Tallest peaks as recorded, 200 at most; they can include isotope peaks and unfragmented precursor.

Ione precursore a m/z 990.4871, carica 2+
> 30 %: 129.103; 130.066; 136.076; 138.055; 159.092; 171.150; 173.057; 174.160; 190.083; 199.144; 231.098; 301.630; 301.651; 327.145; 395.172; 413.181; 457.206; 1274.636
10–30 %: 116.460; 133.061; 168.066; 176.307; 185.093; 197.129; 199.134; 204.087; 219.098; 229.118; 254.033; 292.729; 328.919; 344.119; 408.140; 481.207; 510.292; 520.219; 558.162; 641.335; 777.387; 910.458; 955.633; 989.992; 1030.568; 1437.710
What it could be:
1. VVETNYDEYILMYTVK [90%]
Error: -0.1 ppm
Bond coverage: 6 of 15
Neutral mass: 1978.960 Da
Fragment matches: y1-H2O+ 129.103 | immonium Y 136.076 | a2+ 171.150 | b2+ 199.144 | internal-YDE 408.140 | y4+ 510.292 | y5+ 641.335 | y8+ 1030.568 | y10+ 1274.636 | y11+ 1437.710

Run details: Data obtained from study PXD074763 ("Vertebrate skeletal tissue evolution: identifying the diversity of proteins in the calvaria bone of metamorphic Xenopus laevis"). Source species: Xenopus laevis. Sample details: material: calvaria bone (frontoparietal); time: stage NF60 (metamorphic tadpole). Enzyme used for proteolysis: trypsin. MS used: Q Exactive HF-X. Note that fragments of known charge are reported as if singly charged.